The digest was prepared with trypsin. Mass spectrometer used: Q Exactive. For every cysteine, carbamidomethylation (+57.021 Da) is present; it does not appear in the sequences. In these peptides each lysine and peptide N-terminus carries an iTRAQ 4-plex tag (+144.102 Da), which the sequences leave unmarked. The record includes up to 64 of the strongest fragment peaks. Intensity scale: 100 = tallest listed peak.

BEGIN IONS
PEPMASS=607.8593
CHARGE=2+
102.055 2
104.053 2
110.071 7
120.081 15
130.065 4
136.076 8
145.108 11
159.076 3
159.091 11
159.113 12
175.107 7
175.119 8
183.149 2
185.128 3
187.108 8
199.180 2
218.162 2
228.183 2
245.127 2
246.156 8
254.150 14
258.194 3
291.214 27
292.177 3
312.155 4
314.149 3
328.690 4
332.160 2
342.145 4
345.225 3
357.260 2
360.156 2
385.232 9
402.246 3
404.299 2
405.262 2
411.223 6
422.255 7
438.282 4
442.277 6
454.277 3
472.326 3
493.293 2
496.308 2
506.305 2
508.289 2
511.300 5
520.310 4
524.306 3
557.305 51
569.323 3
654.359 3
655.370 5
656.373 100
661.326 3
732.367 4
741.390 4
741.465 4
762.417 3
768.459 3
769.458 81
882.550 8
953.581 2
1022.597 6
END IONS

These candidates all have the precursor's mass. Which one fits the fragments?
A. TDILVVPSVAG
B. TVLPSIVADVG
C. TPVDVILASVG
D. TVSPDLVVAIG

C, which is TPVDVILASVG.

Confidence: very strong, 99%
Labelled peaks: 175.107 [y2 +VG], 246.156 [b1 +T], 442.277 [b3 +PV], 557.305 [b4 +D], 656.373 [b5 +V], 769.458 [b6 +I], 882.550 [b7 +L], 953.581 [b8 +A], 1022.597 [b9-H2O], 218.162 [a1], 741.465 [a6], 159.076 [int. AS], 159.113 [int. SV-CO], 185.128 [int. LA], 187.108 [int. SV], 312.155 [int. PVD], 411.223 [int. PVDV], 524.306 [int. PVDVI], 145.108 [cleaved tag]